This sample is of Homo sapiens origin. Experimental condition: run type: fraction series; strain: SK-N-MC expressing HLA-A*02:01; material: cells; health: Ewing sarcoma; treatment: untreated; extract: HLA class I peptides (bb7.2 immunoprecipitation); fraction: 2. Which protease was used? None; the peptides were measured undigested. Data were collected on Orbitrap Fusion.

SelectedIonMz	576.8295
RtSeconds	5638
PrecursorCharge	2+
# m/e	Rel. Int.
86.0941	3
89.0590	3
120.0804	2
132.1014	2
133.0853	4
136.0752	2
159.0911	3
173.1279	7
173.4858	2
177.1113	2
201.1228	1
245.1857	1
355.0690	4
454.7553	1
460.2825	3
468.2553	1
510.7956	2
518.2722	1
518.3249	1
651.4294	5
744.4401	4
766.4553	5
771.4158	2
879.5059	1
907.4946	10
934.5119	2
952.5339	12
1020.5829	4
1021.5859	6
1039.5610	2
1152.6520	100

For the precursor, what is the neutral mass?
Neutral mass = 2 × (m/z − 1.00728) = 1151.644 Da.

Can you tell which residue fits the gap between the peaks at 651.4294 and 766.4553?
Subtraction gives 115.0259, which matches the residue mass of aspartate (D) (115.0269).

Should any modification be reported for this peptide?
Modifications to report: none.

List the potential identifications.
SLWDLRHLL
Probability: 0.99

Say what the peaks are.
p at 1152.6520, y7 at 952.5339, a2 at 173.1279, y6 at 766.4553, y5 at 651.4294, imm(W) at 159.0911, imm(L/I) at 86.0941, y1 at 132.1014, b6 at 771.4158, y2 at 245.1857, y7-NH3++ at 468.2553, b2 at 201.1228

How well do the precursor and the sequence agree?
theoretical_mz=576.8298; error=-0.6 ppm.

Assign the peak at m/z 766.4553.
m/z 766.4553 is due to y6, that is, the last 6 residues (DLRHLL), charge 1+.

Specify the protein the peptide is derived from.
Metalloreductase STEAP2 (STEAP2, Q8NFT2), residues 100 to 108.